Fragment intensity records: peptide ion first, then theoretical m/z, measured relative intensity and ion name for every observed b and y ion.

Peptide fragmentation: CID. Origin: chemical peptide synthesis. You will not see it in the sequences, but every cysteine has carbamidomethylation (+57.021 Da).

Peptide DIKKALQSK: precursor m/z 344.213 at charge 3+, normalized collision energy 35
229.118	59 <b(2)>
234.145	29 <y(2)>
273.666	29 <y(5)++>
362.203	59 <y(3)>
401.761	999 <y(7)++>
442.764	59 <b(8)++>
458.303	88 <y(8)++>
475.287	59 <y(4)>
546.325	118 <y(5)>
674.420	88 <y(6)>

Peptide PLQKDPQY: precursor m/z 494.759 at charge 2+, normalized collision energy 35
182.081	280 <y(1)>
211.144	280 <b(2)>
310.140	30 <y(2)>
339.203	200 <b(3)>
340.192	40 <b(6)++>
389.690	30 <y(6)++>
404.222	999 <b(7)++>
407.193	300 <y(3)>
446.232	130 <y(7)++>
467.298	90 <b(4)>
522.219	60 <y(4)>
582.325	230 <b(5)>
650.314	270 <y(5)>
679.377	30 <b(6)>
778.373	699 <y(6)>
807.436	160 <b(7)>
891.457	90 <y(7)>

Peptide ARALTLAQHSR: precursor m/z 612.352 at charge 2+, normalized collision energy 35
175.119	67 <y(1)>
228.146	202 <b(2)>
257.161	11 <b(5)++>
262.151	123 <y(2)>
299.183	56 <b(3)>
313.703	22 <b(6)++>
349.221	112 <b(7)++>
356.198	34 <y(6)++>
399.210	191 <y(3)>
406.722	90 <y(7)++>
412.267	79 <b(4)>
413.251	67 <b(8)++>
463.264	56 <y(8)++>
481.780	213 <b(9)++>
498.783	359 <y(9)++>
513.314	101 <b(5)>
525.296	573 <b(10)++>
527.268	247 <y(4)>
576.833	258 <y(10)++>
598.306	561 <y(5)>
626.398	101 <b(6)>
697.436	292 <b(7)>
711.390	404 <y(6)>
812.437	606 <y(7)>
825.494	696 <b(8)>
925.521	314 <y(8)>
962.553	359 <b(9)>
996.559	999 <y(9)>
1049.585	314 <b(10)>

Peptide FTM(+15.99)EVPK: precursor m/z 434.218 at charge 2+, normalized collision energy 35
147.113	60 <y(1)>
244.166	689 <y(2)>
249.123	330 <b(2)>
310.160	40 <y(5)++>
343.234	120 <y(3)>
360.683	140 <y(6)++>
396.159	50 <b(3)>
472.277	140 <y(4)>
525.201	160 <b(4)>
619.312	999 <y(5)>
624.270	330 <b(5)>
720.360	310 <y(6)>
721.323	150 <b(6)>

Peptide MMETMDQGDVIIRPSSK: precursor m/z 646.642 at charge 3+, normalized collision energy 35
263.088	70 <b(2)>
392.131	50 <b(3)>
418.230	20 <y(4)>
450.287	40 <y(8)++>
493.179	20 <b(4)>
536.311	40 <y(10)++>
574.331	20 <y(5)>
600.341	80 <y(11)++>
624.219	50 <b(5)>
657.854	130 <y(12)++>
687.415	20 <y(6)>
723.375	180 <y(13)++>
773.898	420 <y(14)++>
800.499	10 <y(7)>
838.420	999 <y(15)++>
899.567	30 <y(8)>
903.940	310 <y(16)++>

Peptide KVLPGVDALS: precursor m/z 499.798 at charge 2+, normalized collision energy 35
219.134	40 <y(2)>
228.171	30 <b(2)>
341.255	939 <b(3)>
355.216	10 <b(7)++>
390.734	140 <b(8)++>
405.198	120 <y(4)>
438.307	30 <b(4)>
447.276	689 <b(9)++>
561.288	10 <y(6)>
594.397	260 <b(6)>
658.341	999 <y(7)>
709.424	30 <b(7)>
771.425	50 <y(8)>
780.461	230 <b(8)>
893.545	170 <b(9)>

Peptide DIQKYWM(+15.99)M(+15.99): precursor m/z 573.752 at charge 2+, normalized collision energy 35
166.053	40 <y(1)>
229.118	270 <b(2)>
313.089	440 <y(2)>
324.671	20 <b(5)++>
357.177	270 <b(3)>
417.711	10 <b(6)++>
459.696	859 <y(6)++>
485.272	170 <b(4)>
491.229	100 <b(7)++>
499.168	500 <y(3)>
516.238	130 <y(7)++>
648.335	320 <b(5)>
662.231	360 <y(4)>
790.326	789 <y(5)>
834.414	579 <b(6)>
918.385	999 <y(6)>
981.450	380 <b(7)>

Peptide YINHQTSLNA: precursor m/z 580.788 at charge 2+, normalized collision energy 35
204.098	216 <y(2)>
277.155	45 <b(2)>
317.182	79 <y(3)>
328.661	23 <b(5)++>
385.693	11 <y(7)++>
391.198	23 <b(3)>
404.214	79 <y(4)>
422.701	34 <b(7)++>
442.715	23 <y(8)++>
479.243	170 <b(8)++>
499.257	102 <y(9)++>
505.262	148 <y(5)>
528.257	738 <b(4)>
536.265	931 <b(9)++>
633.320	45 <y(6)>
656.315	79 <b(5)>
757.363	340 <b(6)>
770.379	57 <y(7)>
844.395	238 <b(7)>
884.422	159 <y(8)>
957.479	999 <b(8)>
997.506	23 <y(9)>